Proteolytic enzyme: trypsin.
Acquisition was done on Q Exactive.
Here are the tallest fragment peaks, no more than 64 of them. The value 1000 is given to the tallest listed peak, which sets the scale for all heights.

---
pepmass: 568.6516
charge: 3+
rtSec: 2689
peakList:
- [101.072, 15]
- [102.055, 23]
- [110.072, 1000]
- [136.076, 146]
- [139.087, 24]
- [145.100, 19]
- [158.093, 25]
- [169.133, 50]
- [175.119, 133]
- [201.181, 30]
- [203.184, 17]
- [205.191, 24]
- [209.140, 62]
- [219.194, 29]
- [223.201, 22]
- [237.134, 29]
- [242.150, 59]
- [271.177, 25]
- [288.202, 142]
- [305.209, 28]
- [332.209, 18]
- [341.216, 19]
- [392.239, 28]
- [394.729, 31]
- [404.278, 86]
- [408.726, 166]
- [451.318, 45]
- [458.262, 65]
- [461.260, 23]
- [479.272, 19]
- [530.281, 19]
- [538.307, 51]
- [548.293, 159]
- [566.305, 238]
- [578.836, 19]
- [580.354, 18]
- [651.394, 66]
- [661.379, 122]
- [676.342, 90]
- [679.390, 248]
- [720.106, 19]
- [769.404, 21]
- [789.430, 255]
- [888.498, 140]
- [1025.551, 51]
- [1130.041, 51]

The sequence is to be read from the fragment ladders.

For precursor m/z 568.6516 and charge 3+: neutral mass 1702.933 Da.

For the y series, read from the C-terminus and start from water plus a proton (19.018):
y1 175.119: +156.101 = R
y2 288.202: +113.083 = L/I
y4 548.293: +260.091 = possibly E + M
y5 676.342: +128.049 = Q
y6 789.430: +113.088 = L/I
y7 888.498: +99.068 = V
y8 1025.551: +137.053 = H
Taking the last y ion from MH+ leaves 678.39 = a gap (residues unknown)

The b-ion series, read from the N-terminus, with a start of 1.007 (one proton):
b1 392.239: +391.232 = S with the terminal +304.21
b2 479.272: +87.033 = S
b3 566.305: +87.033 = S
b4 679.390: +113.085 = L/I

The steps fix [+304.2054]-SSSLHVLQ[260.091 Da]LR, where a mass stands for residues that they leave open. Read L as L or I.

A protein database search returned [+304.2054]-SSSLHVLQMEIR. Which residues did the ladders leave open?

Gap 260.091 -> ME (260.083)
Its calculated mass is 1702.934 Da, and the precursor gives 1702.933.

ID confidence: very strong, 99%
What each peak is: 175.119 -> y1, 288.202 -> y2, 548.293 -> y4, 676.342 -> y5, 789.430 -> y6, 888.498 -> y7, 1025.551 -> y8, 392.239 -> b1, 479.272 -> b2, 566.305 -> b3, 679.390 -> b4, 408.726 -> b5++, 458.262 -> b6++, 578.836 -> b8++, 158.093 -> y1-NH3, 271.177 -> y2-NH3, 530.281 -> y4-H2O, 461.260 -> b2-H2O, 661.379 -> b4-H2O, 538.307 -> a3, 651.394 -> a4, 209.140 -> internal HV-CO, 237.134 -> internal HV, 242.150 -> internal LQ, 341.216 -> internal VLQ, 101.072 -> Q immonium, 102.055 -> E immonium, 110.072 -> H immonium, 305.209 -> cleaved tag